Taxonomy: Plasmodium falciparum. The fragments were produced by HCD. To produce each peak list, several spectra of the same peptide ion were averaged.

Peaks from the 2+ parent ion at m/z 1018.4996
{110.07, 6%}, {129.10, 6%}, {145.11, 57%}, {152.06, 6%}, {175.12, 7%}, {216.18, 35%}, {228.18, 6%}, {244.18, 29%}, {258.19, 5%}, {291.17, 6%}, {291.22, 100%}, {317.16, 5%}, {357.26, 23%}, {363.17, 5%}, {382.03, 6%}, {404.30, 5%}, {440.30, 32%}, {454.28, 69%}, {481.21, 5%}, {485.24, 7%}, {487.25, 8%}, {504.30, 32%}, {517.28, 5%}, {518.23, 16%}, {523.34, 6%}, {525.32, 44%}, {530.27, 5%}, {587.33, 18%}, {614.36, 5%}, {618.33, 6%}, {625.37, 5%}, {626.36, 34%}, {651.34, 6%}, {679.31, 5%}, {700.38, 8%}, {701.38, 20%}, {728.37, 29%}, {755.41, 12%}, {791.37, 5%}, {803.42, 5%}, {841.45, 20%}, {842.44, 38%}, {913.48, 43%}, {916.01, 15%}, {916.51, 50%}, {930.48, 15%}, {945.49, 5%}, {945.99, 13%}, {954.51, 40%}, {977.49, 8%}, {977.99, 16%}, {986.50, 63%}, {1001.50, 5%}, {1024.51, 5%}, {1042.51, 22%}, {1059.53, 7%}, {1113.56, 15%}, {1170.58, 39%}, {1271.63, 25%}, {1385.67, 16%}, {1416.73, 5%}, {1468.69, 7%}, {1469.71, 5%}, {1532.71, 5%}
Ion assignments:
291.22: y1
454.28: y2
986.50: prec-CH4SO++
145.11: tag ion
525.32: y3
913.48: y7
1170.58: y10
842.44: y6
216.18: a1
626.36: y4
440.30: b3-CH4SO
504.30: b3
244.18: b1
1271.63: y11
357.26: b2
1042.51: y8
701.38: b5-CH4SO
587.33: b4-CH4SO
1385.67: y12
930.48: b8-CH4SO
1113.56: y9
755.41: y5
1059.53: b9-CH4SO
1468.69: y13-CH4SO
651.34: b4
1469.71: y13-CH4SO isotope
1532.71: y13
1024.51: y8-H2O
Proposed sequence: (+144.10)-VLM(+15.99)M(+15.99)NTGAEASETAYK(+144.10) (prob. 99%)
Chemical formula: C80[13C]6H142N20[15N]2O30S2 | Calculated mass: 2034.9846 Da | Protein: Ornithine aminotransferase (OAT, Q6LFH8) | Residues: 106-121